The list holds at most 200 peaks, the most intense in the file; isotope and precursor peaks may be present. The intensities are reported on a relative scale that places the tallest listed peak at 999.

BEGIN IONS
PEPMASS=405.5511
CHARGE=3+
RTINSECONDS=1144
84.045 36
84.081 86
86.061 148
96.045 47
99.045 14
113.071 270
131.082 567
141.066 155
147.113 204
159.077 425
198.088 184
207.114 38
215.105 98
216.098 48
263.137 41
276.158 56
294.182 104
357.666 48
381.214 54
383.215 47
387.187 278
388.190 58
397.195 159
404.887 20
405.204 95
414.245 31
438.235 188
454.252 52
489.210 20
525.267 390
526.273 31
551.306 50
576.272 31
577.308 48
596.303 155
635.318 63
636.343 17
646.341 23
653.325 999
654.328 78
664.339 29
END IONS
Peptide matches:
1. ARVSYSPAHAR (90%)
PTMs: none
Chemical formula: C52H83N19O15
Calculated monoisotopic mass: 1213.6316 Da
Precursor error: -0.1 ppm
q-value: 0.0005
Protein match: Endothelial transcription factor GATA-2 (Gata2, O09100)
Residues: 68-78
Order not shown by the fragments: A1-S4, H9-R11
Ions assigned: 276.16 [y5(2+)], 383.22 [y3], 414.25 [b4], 454.25 [y4], 551.31 [y5], 577.31 [b5], 636.34 [a6], 664.34 [b6]

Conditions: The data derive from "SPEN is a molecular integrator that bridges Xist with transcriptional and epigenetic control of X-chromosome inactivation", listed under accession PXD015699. In terms of species, the sample is from Mus musculus. Recorded for this sample: material: nuclear extract; extract: GFP-trap immunoprecipitate. Protein digestion was performed with trypsin. Recorded with HCD fragmentation (instrument: Q Exactive HF-X).